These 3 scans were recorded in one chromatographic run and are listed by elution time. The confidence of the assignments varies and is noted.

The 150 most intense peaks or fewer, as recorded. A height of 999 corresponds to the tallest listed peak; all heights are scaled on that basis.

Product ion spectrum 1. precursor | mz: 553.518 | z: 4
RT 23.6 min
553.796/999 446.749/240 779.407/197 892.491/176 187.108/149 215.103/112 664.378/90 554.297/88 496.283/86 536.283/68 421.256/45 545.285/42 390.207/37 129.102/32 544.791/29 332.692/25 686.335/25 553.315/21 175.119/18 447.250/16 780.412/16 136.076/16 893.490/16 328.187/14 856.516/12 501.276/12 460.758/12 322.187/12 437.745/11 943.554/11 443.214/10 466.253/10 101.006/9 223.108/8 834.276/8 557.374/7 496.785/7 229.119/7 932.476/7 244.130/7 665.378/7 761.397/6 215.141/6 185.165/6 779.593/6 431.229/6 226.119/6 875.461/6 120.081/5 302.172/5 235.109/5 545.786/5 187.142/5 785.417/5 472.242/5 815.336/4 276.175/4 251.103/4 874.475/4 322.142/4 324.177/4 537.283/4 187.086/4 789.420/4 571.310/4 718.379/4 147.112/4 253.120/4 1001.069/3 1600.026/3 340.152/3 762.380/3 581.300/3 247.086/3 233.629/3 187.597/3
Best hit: no peptide assigned
Part of the spectrum fits: DVLDKDVFR (2+, m/z 553.80): y1 175.119, b2 215.103, y2 322.187, b3 328.187, y3 421.256, b4 443.214, y4 536.283, b5 571.310, y5 664.378, b6 686.335, y6 779.407, y7 892.491, b8 932.476

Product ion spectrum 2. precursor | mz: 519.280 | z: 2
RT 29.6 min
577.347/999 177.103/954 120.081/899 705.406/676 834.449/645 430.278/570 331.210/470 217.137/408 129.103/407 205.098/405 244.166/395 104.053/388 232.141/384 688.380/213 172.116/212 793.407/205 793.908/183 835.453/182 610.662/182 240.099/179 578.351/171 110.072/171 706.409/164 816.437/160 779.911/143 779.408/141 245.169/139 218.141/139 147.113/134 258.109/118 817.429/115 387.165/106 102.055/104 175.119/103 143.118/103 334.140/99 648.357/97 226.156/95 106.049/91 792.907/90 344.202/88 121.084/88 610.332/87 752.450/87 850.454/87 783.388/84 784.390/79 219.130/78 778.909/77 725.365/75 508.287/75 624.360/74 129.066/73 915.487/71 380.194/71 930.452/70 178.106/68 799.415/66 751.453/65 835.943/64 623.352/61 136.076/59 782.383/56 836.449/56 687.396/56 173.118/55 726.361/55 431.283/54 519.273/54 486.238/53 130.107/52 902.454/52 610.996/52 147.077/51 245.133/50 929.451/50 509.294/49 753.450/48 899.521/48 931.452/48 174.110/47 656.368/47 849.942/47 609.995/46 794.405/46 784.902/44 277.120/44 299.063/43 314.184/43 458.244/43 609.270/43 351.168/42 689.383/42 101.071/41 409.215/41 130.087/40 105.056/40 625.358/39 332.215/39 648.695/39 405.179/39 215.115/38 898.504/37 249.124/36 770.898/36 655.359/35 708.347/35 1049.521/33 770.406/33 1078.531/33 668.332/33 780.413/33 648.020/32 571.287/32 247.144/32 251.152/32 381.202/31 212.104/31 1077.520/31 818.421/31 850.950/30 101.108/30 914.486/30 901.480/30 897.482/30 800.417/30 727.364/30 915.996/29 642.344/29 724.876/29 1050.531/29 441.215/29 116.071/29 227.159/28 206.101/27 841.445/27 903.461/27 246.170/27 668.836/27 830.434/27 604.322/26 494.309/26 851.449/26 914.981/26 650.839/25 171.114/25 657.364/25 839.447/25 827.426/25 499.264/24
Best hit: no peptide assigned

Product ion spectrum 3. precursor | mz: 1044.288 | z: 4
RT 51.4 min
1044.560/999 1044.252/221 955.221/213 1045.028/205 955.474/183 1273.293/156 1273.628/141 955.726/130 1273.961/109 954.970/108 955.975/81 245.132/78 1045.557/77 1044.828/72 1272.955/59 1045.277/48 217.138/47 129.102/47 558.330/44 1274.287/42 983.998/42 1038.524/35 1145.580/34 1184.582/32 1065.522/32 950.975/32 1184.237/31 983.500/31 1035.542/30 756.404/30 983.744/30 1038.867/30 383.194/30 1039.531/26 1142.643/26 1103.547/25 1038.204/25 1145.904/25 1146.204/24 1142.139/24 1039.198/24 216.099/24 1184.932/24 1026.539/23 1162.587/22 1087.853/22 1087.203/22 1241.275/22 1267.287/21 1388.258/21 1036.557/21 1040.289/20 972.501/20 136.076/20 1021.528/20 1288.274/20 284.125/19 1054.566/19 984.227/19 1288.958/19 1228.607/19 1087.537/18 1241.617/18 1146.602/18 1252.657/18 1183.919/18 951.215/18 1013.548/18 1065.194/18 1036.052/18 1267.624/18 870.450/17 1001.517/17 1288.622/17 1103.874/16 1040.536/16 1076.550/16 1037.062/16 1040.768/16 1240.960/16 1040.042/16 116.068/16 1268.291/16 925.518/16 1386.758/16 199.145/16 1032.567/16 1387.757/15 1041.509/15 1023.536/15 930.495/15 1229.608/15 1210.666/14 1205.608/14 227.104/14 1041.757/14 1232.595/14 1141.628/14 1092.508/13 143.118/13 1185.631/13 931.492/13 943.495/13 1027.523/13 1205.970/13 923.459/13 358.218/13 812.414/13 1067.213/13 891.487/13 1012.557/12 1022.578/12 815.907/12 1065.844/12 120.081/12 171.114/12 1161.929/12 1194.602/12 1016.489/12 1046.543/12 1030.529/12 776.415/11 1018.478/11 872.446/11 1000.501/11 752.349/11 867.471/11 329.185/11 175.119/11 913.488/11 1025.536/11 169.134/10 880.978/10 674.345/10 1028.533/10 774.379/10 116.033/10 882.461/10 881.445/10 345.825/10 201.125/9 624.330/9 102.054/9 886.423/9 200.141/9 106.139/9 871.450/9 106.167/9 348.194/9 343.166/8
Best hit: no peptide assigned

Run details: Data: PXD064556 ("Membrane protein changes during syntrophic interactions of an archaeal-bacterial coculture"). The study's record names Nitratidesulfovibrio vulgaris str. Hildenborough and Methanococcus maripaludis S2. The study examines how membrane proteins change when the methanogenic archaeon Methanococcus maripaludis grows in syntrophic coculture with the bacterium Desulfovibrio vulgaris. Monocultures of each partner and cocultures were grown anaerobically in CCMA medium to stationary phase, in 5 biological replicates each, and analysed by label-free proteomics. Recorded for this sample: treatment: monoculture; material: whole cells; medium: CCMA medium, anaerobic, 37 °C; time: stationary phase. Digestion protease: trypsin. Tandem mass spectra were obtained on Orbitrap Exploris 480 by means of HCD fragmentation.